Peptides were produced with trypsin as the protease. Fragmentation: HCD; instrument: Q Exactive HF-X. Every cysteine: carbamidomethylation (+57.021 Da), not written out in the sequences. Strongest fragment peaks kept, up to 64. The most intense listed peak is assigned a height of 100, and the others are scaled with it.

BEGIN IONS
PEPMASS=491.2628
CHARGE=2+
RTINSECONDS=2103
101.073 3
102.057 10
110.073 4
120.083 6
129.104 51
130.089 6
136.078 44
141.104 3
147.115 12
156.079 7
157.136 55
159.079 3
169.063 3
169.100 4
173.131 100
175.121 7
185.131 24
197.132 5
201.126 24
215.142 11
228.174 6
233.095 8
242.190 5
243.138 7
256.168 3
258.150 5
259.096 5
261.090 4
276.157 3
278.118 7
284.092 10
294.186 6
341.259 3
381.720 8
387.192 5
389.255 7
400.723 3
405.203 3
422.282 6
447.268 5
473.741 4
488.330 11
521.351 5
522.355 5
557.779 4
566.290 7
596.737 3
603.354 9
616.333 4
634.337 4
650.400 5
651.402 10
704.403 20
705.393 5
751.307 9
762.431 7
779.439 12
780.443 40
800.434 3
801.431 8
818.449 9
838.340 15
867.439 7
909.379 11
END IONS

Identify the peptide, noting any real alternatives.
1) YNTDVTLR (99%)

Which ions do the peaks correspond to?
136.078 (Imm-Y), 175.121 (y1), 261.090 (b2-NH3), 278.118 (b2), 389.255 (y3), 400.723 (y7-H2O 2+), 488.330 (y4), 603.354 (y5), 704.403 (y6), 800.434 (y7-H2O), 818.449 (y7)
Probable second peptide in the scan: SLEEVKFK [z=2] - 147.115 (y1), 201.126 (b2), 294.186 (y2), 422.282 (y3), 521.351 (y4), 650.400 (y5), 779.439 (y6)